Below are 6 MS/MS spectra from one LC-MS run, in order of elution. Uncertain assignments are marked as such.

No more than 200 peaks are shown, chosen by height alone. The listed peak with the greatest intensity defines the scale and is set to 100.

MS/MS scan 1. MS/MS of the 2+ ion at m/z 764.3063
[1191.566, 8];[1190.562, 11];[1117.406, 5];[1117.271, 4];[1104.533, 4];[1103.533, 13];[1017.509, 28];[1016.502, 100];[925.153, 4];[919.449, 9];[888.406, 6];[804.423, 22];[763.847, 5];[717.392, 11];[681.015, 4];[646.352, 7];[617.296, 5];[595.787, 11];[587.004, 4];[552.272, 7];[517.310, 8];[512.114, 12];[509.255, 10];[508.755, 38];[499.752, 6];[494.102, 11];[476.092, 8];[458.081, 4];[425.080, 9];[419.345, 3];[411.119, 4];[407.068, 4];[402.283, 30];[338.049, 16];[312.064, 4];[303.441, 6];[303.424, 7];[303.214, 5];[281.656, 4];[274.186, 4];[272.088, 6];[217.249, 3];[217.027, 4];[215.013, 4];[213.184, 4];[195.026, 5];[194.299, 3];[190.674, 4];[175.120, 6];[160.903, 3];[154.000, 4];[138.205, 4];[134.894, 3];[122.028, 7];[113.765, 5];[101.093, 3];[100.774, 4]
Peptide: C(+119.00)DSSPDSAEDVRK (prob. 0.85)
Precursor mass error: +0.2 ppm; Bond coverage: 10 of 12; Measured neutral mass: 1526.598 Da; Order not fixed by the main ion series: C1-D2, R12-K13
Fragment ions: 195.026 [a1]; 303.214 [y2]; 338.049 [b2]; 402.283 [y3]; 407.068 [b3-H2O]; 425.080 [b3]; 494.102 [b4-H2O]; 499.752 [y9-H2O²⁺]; 508.755 [y9²⁺]; 509.255 [y9²⁺ iso1]; 512.114 [b4]; 517.310 [y4]; 552.272 [y10²⁺]; 595.787 [y11²⁺]; 646.352 [y5]; 717.392 [y6]; 804.423 [y7]; 919.449 [y8]; 1016.502 [y9]; 1017.509 [y9 iso1]; 1103.533 [y10]; 1104.533 [y10 iso1]; 1190.562 [y11]; 1191.566 [y11 iso1]

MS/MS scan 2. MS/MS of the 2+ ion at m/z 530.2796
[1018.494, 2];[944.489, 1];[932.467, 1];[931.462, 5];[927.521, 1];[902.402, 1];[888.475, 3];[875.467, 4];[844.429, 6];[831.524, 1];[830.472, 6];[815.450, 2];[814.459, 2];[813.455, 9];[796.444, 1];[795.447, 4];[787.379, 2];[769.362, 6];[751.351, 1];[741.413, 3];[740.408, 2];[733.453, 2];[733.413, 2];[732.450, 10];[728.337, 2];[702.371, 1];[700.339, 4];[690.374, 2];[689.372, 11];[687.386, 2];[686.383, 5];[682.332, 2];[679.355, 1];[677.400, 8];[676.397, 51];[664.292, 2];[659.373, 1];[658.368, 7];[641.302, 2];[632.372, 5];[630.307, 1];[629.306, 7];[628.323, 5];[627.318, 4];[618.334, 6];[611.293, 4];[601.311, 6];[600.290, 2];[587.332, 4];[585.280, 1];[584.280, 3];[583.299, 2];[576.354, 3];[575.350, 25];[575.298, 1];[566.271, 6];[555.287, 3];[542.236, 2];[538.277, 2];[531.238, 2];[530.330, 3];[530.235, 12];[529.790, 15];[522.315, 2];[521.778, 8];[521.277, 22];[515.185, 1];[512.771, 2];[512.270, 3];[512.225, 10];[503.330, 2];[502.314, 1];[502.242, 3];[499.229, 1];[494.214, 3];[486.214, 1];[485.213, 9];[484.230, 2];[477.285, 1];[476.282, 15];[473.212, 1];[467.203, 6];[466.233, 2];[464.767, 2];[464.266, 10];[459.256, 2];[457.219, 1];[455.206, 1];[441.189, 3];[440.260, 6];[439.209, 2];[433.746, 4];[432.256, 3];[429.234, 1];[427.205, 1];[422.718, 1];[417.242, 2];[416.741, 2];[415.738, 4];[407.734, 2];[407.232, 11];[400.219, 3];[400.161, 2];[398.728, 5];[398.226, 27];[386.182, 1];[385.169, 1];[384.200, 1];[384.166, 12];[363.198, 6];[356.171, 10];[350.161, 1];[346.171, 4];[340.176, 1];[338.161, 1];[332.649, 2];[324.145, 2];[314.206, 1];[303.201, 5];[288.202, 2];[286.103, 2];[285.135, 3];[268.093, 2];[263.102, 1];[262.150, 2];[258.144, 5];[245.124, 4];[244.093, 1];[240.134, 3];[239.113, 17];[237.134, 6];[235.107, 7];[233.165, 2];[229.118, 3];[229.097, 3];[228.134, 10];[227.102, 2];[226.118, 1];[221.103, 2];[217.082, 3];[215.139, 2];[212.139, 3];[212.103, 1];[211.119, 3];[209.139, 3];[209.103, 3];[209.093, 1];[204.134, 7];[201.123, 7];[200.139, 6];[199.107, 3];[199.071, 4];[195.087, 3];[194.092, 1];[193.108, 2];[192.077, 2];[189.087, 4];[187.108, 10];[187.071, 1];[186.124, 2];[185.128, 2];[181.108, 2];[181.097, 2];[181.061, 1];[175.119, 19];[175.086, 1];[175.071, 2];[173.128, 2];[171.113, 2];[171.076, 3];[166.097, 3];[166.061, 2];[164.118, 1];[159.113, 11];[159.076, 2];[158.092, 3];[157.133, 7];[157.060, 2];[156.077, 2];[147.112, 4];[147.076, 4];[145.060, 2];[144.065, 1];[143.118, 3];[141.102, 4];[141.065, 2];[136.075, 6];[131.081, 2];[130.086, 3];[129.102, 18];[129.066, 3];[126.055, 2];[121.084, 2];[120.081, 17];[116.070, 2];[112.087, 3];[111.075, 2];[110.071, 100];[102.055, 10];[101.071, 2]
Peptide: (+27.99)-FAHTVITSR (prob. 0.90)
Precursor mass error: -5.9 ppm; Bond coverage: 7 of 8; Taxon: Bos taurus; Measured neutral mass: 1058.545 Da; Order not fixed by the main ion series: F1-A2
Fragment ions: 110.071 [imm(H)]; 111.075 [imm(H) iso1]; 112.087 [imm(R-NH3)]; 120.081 [imm(F)]; 121.084 [imm(F) iso1]; 158.092 [y1-NH3]; 171.076 [TS-H2O internal]; 173.128 [TV-CO internal]; 175.119 [y1]; 181.108 [AH-CO internal]; 189.087 [TS internal]; 201.123 [TV internal]; 209.103 [AH internal]; 211.119 [HT-CO internal]; 215.139 [IT internal]; 221.103 [HT-H2O internal]; 229.097 [b2-H2O]; 239.113 [HT internal]; 245.124 [y2-NH3]; 262.150 [y2]; 314.206 [TVI internal]; 346.171 [y3-NH3]; 356.171 [a3]; 363.198 [y3]; 384.166 [b3]; 385.169 [b3 iso1]; 398.226 [y7-H2O²⁺]; 398.728 [y7-H2O²⁺ iso1]; 407.232 [y7²⁺]; 407.734 [y7²⁺ iso1]; 433.746 [y8-H2O²⁺]; 457.219 [a4]; 459.256 [y4-NH3]; 467.203 [b4-H2O]; 476.282 [y4]; 477.285 [y4 iso1]; 485.213 [b4]; 486.214 [b4 iso1]; 521.277 [prec-H2O²⁺]; 521.778 [prec-H2O²⁺ iso1]; 566.271 [b5-H2O]; 575.350 [y5]; 576.354 [y5 iso1]; 584.280 [b5]; 585.280 [b5 iso1]; 676.397 [y6]; 677.400 [y6 iso1]; 679.355 [b6-H2O]; 795.447 [y7-H2O]; 796.444 [y7-H2O iso1]; 813.455 [y7]; 814.459 [y7 iso1]

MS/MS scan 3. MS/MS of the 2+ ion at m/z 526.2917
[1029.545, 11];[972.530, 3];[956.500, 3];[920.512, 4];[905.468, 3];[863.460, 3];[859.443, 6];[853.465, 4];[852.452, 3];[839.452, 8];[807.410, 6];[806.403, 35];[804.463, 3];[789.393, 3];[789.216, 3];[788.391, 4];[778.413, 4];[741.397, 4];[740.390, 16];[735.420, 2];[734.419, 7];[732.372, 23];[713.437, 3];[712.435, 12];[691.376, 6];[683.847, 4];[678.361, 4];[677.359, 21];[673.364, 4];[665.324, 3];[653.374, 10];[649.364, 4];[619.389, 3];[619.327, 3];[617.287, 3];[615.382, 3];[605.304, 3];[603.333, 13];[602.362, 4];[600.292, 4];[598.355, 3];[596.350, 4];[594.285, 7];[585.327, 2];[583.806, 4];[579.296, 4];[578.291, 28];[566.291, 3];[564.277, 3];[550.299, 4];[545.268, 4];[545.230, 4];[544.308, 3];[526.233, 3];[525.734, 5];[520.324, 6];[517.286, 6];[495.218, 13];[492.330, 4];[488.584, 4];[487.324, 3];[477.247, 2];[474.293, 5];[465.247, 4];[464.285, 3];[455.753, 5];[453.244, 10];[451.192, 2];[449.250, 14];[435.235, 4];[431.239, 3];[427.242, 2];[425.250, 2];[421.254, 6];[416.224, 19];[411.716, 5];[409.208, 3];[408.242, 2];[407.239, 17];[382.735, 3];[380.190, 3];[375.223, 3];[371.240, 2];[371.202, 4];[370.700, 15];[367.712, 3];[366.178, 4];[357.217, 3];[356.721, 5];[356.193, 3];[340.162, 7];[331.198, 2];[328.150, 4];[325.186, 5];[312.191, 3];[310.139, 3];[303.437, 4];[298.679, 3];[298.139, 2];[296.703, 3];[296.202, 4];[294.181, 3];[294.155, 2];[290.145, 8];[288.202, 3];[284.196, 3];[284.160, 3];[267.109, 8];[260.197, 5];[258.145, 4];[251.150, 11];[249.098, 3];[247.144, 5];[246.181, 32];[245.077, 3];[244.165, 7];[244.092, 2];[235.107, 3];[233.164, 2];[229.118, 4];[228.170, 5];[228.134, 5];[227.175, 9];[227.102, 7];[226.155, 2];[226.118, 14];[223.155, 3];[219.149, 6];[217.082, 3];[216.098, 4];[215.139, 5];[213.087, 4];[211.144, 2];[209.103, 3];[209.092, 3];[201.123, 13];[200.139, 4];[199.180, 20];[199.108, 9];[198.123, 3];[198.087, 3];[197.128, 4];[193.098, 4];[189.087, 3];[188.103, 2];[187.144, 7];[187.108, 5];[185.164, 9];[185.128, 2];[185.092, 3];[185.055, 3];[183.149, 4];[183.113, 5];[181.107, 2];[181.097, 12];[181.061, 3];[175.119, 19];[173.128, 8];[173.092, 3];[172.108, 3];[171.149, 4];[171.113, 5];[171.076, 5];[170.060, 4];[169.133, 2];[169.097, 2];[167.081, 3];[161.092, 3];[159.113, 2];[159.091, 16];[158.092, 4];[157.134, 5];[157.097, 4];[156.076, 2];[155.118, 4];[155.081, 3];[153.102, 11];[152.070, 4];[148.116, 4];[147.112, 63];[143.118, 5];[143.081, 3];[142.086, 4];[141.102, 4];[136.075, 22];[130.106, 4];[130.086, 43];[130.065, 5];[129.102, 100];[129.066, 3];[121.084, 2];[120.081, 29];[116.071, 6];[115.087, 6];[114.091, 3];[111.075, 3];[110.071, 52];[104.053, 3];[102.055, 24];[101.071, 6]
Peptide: (+27.99)-IGLHEVEVK (prob. 0.90)
Precursor mass error: -2.0 ppm; Bond coverage: 8 of 8; Taxon: Bos taurus; Measured neutral mass: 1050.569 Da; Order not fixed by the main ion series: none
Fragment ions: 102.055 [imm(E)]; 110.071 [imm(H)]; 111.075 [imm(H) iso1]; 114.091 [a1]; 129.102 [y1-H2O]; 130.086 [y1-NH3]; 130.106 [y1-H2O iso1]; 142.086 [b1]; 147.112 [y1]; 148.116 [y1 iso1]; 171.113 [a2]; 181.097 [b2-H2O]; 199.108 [b2]; 228.170 [y2-H2O]; 246.181 [y2]; 284.196 [a3]; 294.181 [b3-H2O]; 312.191 [b3]; 357.217 [y3-H2O]; 366.178 [HEV internal]; 370.700 [y6²⁺]; 371.202 [y6²⁺ iso1]; 375.223 [y3]; 380.190 [LHE internal]; 421.254 [a4]; 427.242 [y7²⁺]; 431.239 [b4-H2O]; 449.250 [b4]; 453.244 [b8²⁺]; 455.753 [y8²⁺]; 474.293 [y4]; 495.218 [HEVE internal]; 517.286 [prec-H2O²⁺]; 550.299 [a5]; 578.291 [b5]; 579.296 [b5 iso1]; 585.327 [y5-H2O]; 603.333 [y5]; 649.364 [a6]; 677.359 [b6]; 678.361 [b6 iso1]; 740.390 [y6]; 741.397 [y6 iso1]; 778.413 [a7]; 788.391 [b7-H2O]; 789.393 [b7-H2O iso1]; 806.403 [b7]; 807.410 [b7 iso1]; 853.465 [y7]; 905.468 [b8]

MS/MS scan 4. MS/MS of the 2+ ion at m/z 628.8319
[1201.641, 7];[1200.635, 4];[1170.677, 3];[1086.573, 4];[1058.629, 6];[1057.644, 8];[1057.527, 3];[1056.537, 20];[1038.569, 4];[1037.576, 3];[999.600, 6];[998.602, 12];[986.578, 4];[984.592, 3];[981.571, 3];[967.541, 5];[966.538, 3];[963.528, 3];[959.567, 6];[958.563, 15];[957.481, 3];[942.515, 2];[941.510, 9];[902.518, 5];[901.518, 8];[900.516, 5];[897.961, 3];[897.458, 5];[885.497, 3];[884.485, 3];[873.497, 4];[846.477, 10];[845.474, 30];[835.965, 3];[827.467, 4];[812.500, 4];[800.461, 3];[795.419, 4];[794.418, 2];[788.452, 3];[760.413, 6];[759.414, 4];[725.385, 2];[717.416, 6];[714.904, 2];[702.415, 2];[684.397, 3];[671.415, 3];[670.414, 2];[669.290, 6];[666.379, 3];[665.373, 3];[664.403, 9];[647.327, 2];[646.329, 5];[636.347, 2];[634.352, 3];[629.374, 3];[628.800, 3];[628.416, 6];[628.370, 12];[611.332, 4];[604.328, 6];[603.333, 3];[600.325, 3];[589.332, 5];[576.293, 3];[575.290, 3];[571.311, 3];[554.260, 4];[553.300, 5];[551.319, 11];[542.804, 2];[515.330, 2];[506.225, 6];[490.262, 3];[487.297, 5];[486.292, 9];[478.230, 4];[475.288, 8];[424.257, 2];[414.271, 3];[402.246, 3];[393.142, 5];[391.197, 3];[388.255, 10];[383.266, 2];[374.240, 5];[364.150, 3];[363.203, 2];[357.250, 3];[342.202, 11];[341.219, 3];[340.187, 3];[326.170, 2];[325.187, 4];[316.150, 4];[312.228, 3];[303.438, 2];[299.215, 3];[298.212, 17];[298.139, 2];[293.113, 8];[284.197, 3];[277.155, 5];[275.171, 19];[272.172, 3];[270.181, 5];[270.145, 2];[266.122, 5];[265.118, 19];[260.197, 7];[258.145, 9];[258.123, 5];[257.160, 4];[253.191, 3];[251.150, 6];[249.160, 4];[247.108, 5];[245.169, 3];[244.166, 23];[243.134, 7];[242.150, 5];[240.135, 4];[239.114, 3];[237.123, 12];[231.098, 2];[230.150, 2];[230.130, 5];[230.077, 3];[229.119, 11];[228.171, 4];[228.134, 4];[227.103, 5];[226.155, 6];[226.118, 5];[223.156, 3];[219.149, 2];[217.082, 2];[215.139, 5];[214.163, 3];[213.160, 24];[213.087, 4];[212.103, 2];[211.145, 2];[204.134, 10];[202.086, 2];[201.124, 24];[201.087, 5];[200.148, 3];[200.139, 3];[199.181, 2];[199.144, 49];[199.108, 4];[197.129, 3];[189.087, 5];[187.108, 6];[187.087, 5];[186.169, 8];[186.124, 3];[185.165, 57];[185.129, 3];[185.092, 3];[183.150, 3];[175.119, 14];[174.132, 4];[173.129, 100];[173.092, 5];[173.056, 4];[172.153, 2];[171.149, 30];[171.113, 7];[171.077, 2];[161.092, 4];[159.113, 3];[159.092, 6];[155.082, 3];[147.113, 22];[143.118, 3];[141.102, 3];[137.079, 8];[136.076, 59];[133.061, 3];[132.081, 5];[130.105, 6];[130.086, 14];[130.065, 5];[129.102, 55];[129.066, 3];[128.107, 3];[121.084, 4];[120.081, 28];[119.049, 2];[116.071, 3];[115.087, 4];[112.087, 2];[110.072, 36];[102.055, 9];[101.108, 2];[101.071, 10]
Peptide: SLDGGYLYIAGK (prob. 0.99)
Precursor mass error: +3.5 ppm; Bond coverage: 10 of 11; Taxon: Bos taurus; Measured neutral mass: 1255.649 Da; Order not fixed by the main ion series: S1-L2
Fragment ions: 101.108 [imm(K)]; 129.102 [y1-H2O]; 130.086 [y1-NH3]; 130.105 [y1-H2O iso1]; 136.076 [imm(Y)]; 137.079 [imm(Y) iso1]; 147.113 [y1]; 173.129 [a2]; 174.132 [a2 iso1]; 186.124 [y2-H2O]; 187.108 [y2-NH3]; 201.124 [b2]; 204.134 [y2]; 230.077 [DGG internal]; 242.150 [IAG internal]; 257.160 [y3-H2O]; 258.145 [y3-NH3]; 275.171 [y3]; 298.139 [b3-H2O]; 316.150 [b3]; 388.255 [y4]; 391.197 [GGYL internal]; 393.142 [DGGY internal]; 551.319 [y5]; 553.300 [YLYI internal]; 664.403 [y6]; 827.467 [y7]; 884.485 [y8]; 941.510 [y9]; 942.515 [y9 iso1]; 1056.537 [y10]

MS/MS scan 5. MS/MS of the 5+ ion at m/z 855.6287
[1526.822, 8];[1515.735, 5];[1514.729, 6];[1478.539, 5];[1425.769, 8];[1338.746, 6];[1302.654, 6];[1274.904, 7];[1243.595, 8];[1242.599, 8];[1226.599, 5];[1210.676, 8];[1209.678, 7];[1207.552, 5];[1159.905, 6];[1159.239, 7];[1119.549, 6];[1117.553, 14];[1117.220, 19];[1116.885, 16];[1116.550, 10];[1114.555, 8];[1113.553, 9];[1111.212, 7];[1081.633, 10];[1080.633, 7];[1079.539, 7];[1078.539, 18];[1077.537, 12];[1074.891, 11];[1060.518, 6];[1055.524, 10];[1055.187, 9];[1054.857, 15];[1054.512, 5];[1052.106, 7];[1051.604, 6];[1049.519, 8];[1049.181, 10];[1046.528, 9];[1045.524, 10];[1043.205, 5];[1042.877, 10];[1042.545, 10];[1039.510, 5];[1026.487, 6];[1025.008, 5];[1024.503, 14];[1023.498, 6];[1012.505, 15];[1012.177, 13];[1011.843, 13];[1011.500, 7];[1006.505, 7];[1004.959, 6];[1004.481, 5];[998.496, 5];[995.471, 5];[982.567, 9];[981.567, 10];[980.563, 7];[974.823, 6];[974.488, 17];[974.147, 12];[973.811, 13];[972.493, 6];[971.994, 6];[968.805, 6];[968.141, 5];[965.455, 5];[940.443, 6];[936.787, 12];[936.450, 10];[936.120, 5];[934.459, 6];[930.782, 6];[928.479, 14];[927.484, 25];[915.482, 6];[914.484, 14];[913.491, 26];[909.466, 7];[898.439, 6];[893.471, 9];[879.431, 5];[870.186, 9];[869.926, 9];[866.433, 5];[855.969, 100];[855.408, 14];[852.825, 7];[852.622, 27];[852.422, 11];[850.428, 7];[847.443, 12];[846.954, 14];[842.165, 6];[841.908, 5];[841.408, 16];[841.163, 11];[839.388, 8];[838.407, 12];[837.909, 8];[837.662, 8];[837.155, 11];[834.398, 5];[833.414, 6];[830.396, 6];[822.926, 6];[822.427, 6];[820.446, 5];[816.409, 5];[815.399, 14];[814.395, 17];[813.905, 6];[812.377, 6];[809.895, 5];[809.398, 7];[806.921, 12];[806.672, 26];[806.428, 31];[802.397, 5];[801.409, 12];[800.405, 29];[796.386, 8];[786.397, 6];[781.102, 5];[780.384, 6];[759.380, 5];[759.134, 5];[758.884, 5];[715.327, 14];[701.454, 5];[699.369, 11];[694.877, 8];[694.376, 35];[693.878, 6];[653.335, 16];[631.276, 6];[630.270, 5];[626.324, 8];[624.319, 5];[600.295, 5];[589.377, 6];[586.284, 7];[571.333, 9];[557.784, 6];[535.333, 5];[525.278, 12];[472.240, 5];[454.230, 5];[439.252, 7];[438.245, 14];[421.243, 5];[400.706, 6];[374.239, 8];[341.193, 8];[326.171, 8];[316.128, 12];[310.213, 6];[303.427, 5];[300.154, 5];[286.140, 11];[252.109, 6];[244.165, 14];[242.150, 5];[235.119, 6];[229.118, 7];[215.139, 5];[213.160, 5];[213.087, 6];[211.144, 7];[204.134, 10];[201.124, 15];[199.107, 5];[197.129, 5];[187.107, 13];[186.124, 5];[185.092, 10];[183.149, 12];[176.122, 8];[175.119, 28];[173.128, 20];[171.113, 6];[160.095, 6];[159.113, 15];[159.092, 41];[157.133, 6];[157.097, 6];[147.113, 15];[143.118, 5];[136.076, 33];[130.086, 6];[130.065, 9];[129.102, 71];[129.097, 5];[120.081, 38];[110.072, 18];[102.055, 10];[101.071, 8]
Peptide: (+27.99)-TVGGKEDVIWELLNHAQEHFGKDKPDNFQLFQSPHGK (prob. 0.60); or TVGGK(+27.99)EDVIWELLNHAQEHFGKDKPDNFQLFQSPHGK (prob. 0.15); or T(+27.99)VGGKEDVIWELLNHAQEHFGKDKPDNFQLFQSPHGK (prob. 0.05)
Taxon: Bos taurus; Measured neutral mass: 4273.107 Da
Fragment ions, taking the likeliest candidate: 101.071 [imm(Q)]; 102.055 [a1]; 110.072 [imm(H)]; 120.081 [imm(F)]; 129.102 [y1-H2O]; 130.086 [y1-NH3]; 147.113 [y1]; 159.092 [imm(W)]; 160.095 [imm(W) iso1]; 186.124 [y2-H2O]; 187.107 [y2-NH3]; 201.124 [a2]; 204.134 [y2]; 229.118 [b2]; 286.140 [b3]; 341.193 [y3]; 400.706 [y7²⁺]; 438.245 [y4]; 439.252 [y4 iso1]; 454.230 [b5-NH3]; 472.240 [KEDV internal]; 525.278 [y5]; 600.295 [b6]; 653.335 [y6]; 715.327 [b7]; 786.397 [a8]; 796.386 [b8-H2O]; 800.405 [y7]; 801.409 [y7 iso1]; 814.395 [b8]; 815.399 [b8 iso1]; 816.409 [b8 iso2]; 852.422 [y22³⁺]; 879.431 [y15²⁺]; 909.466 [b9-H2O]; 913.491 [y8]; 927.484 [b9]; 928.479 [b9 iso1]; 936.120 [y24³⁺]; 936.450 [y24³⁺ iso1]; 936.787 [y24³⁺ iso2]; 971.994 [y17²⁺]; 972.493 [y17²⁺ iso1]; 973.811 [y25³⁺]; 974.147 [y25³⁺ iso1]; 974.488 [y25³⁺ iso2]; 974.823 [y25³⁺ iso3]; 1011.500 [y26³⁺]; 1011.843 [y26³⁺ iso1]; 1012.177 [y26³⁺ iso2]; 1012.505 [y26³⁺ iso3]; 1024.503 [b18²⁺]; 1025.008 [b18²⁺ iso1]; 1045.524 [y18²⁺]; 1054.512 [y27³⁺]; 1078.539 [b28³⁺]; 1113.553 [b10]; 1114.555 [b10 iso1]; 1116.550 [y28³⁺]; 1116.885 [y28³⁺ iso1]; 1117.220 [y28³⁺ iso2]; 1117.553 [y28³⁺ iso3]; 1242.599 [b11]; 1243.595 [b11 iso1]; 1302.654 [y11]; 1514.729 [y13]; 1515.735 [y13 iso1]

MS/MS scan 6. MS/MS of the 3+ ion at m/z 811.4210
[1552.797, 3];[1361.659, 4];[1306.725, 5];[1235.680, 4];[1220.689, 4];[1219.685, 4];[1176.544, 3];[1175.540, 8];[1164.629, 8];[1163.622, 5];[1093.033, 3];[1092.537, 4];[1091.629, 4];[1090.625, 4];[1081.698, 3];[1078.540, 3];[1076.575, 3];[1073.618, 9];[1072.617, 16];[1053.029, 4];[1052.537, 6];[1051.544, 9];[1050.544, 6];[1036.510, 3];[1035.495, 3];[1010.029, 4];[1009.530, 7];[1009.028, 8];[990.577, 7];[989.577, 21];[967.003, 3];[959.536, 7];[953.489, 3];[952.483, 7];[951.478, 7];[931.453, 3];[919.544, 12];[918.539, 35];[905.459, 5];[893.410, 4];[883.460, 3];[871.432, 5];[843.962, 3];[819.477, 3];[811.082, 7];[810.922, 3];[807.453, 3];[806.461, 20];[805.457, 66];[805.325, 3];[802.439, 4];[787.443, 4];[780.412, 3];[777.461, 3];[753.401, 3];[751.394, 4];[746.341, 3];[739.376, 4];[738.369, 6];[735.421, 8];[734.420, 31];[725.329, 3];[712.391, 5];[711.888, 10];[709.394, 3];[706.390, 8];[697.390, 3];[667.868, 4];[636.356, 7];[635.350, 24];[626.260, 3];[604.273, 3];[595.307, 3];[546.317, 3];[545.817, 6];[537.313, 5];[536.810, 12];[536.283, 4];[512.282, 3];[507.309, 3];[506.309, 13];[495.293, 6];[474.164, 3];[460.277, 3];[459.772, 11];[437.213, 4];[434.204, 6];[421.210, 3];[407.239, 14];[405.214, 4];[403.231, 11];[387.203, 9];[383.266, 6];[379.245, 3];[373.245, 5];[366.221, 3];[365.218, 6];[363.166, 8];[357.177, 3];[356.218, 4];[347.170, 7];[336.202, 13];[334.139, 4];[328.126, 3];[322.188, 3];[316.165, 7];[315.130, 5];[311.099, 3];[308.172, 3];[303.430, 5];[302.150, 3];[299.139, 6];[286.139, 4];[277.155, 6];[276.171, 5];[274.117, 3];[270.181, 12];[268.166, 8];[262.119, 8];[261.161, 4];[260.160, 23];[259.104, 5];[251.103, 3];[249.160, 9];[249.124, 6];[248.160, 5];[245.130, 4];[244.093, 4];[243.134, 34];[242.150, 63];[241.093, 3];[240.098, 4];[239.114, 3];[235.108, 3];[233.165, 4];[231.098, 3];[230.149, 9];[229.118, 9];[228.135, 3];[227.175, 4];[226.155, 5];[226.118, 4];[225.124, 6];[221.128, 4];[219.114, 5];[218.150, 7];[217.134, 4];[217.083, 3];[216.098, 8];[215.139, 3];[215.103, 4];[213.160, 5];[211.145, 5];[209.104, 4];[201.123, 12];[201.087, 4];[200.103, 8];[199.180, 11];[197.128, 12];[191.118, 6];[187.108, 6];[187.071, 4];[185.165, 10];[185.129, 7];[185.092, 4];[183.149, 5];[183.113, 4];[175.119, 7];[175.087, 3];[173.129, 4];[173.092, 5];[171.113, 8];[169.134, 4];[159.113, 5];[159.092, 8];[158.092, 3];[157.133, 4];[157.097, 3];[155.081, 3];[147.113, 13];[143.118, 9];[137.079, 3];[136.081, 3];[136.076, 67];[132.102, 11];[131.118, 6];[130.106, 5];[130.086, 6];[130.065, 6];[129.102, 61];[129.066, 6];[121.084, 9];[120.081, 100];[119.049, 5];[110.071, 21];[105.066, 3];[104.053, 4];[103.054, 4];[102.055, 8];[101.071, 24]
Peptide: VVHAVEVALATFNAESNGSYLQL (prob. 0.99)
Precursor mass error: +1.2 ppm; Bond coverage: 14 of 22; Taxon: Bos taurus; Measured neutral mass: 2431.241 Da; Order not fixed by the main ion series: V1-H3, F12-A14, E15-G18, S19-Y20
Fragment ions: 101.071 [imm(Q)]; 102.055 [imm(E)]; 110.071 [imm(H)]; 120.081 [imm(F)]; 121.084 [imm(F) iso1]; 132.102 [y1]; 136.076 [imm(Y)]; 137.079 [imm(Y) iso1]; 143.118 [AV-CO internal]; 155.081 [AT-H2O internal]; 157.133 [AL-CO internal]; 171.113 [AV internal]; 173.092 [AT internal]; 185.129 [AL internal]; 201.087 [AE internal]; 201.123 [VE-CO internal]; 209.104 [HA internal]; 217.083 [ES internal]; 221.128 [TF-CO internal]; 229.118 [VE internal]; 241.093 [SNG-H2O internal]; 242.150 [y2-H2O]; 243.134 [y2-NH3]; 249.124 [TF internal]; 249.160 [YL-CO internal]; 251.103 [SY internal]; 259.104 [SNG internal]; 260.160 [y2]; 261.161 [y2 iso1]; 262.119 [FN internal]; 277.155 [YL internal]; 308.172 [VHA internal]; 315.130 [NAE internal]; 336.202 [b3]; 356.218 [y3-NH3]; 363.166 [TFN internal]; 373.245 [y3]; 379.245 [a4]; 403.231 [b8²⁺]; 405.214 [YLQ internal]; 407.239 [b4]; 421.210 [GSYL internal]; 434.204 [ATFN internal]; 437.213 [HAVE internal]; 459.772 [b9²⁺]; 460.277 [b9²⁺ iso1]; 495.293 [b10²⁺]; 506.309 [b5]; 507.309 [b5 iso1]; 536.810 [b11-H2O²⁺]; 537.313 [b11-H2O²⁺ iso1]; 545.817 [b11²⁺]; 546.317 [b11²⁺ iso1]; 635.350 [b6]; 636.356 [b6 iso1]; 711.888 [b14²⁺]; 712.391 [b14²⁺ iso1]; 734.420 [b7]; 735.421 [b7 iso1]; 777.461 [a8]; 787.443 [b8-H2O]; 805.457 [b8]; 806.461 [b8 iso1]; 905.459 [b18²⁺]; 918.539 [b9]; 919.544 [b9 iso1]; 989.577 [b10]; 990.577 [b10 iso1]; 1072.617 [b11-H2O]; 1073.618 [b11-H2O iso1]; 1078.540 [b21-NH3²⁺]; 1090.625 [b11]; 1091.629 [b11 iso1]; 1219.685 [b12-H2O]; 1220.689 [b12-H2O iso1]

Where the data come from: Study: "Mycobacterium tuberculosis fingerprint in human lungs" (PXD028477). The study covers Homo sapiens and Mycobacterium tuberculosis H37Rv. Proof-of-concept study testing whether pulmonary tuberculosis can be diagnosed from exhaled breath condensate (EBC) by detecting Mycobacterium tuberculosis lipids, lipoarabinomannan and proteins. Label-free proteomics compared individual EBCs from smear-positive adult TB patients and culture- or smear-positive children with healthy adults, healthy children and adults with bacterial pneumonia, and followed some children during anti-TB treatment. EBC lyophilised; 35 µg protein in 5% SDS, TCEP/chloroacetamide, S-Trap trypsin digestion; nanoLC C18 50 cm, 60 min gradient, Q Exactive HF-X DDA top12 HCD; Mascot search against human and M. tuberculosis H37Rv. Experimental condition: material: exhaled breath condensate; extract: total protein, trypsin digest. Digestion: trypsin. Measurements were performed with Q Exactive HF-X as the instrument.